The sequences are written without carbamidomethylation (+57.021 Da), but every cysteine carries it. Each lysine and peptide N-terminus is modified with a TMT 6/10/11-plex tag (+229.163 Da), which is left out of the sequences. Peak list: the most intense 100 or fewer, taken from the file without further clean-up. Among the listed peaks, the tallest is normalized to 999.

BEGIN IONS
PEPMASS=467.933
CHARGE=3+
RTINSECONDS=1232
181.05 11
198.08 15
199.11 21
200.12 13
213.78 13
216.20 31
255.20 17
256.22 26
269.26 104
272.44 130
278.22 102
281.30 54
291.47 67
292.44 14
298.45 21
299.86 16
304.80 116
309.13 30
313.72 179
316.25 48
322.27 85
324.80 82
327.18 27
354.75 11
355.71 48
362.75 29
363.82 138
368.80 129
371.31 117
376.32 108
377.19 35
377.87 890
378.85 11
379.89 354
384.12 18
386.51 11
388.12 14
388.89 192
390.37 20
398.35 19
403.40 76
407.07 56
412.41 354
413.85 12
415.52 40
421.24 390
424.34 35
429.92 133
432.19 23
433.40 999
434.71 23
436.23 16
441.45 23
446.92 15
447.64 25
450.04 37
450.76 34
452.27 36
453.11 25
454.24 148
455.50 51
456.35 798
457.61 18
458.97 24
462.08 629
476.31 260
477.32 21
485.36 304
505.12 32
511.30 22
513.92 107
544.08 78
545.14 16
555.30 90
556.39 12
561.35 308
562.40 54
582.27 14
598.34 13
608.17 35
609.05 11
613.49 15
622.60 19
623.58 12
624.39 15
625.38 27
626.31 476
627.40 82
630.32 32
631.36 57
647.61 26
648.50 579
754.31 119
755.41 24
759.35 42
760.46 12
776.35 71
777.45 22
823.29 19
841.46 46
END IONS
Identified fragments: y1 376.32, y2 433.40, y3 561.35, y4 648.50, y4^2 324.80, y5 776.35, y5^2 388.89, y6^2 424.34, b2 454.24, b3 555.30, b3^2 278.22, b4 626.31, b4^2 313.72, b5 754.31, b5^2 377.87, b6 841.46, b6^2 421.24, b7^2 485.36, b8^2 513.92, b4-H2O^2 304.80, b5-H2O^2 368.80, b6-H2O^2 412.41, b7-H2O^2 476.31, prec-H2O^3 462.08, y1 iso1 377.19, b3 iso1 556.39, y3 iso1 562.40, b4 iso1 627.40, b5 iso1 755.41, y5 iso1 777.45
Best match: SHTAQSQGK
Match probability: 0.99
Modifications: only the fixed ones
Molecular formula: C53[13C]8H102N16[15N]2O19
Calculated monoisotopic mass: 1400.7778 Da
Bond coverage: 7 of 8
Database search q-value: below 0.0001
Residues whose order the peaks leave open: S1-H2

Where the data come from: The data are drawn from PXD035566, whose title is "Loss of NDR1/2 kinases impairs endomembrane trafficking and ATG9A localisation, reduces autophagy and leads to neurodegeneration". The sample was prepared from Mus musculus. Proteins were proteolysed with trypsin. Acquisition: CID on Orbitrap Eclipse. Low-resolution MS/MS; allow 0.5 m/z on fragment masses.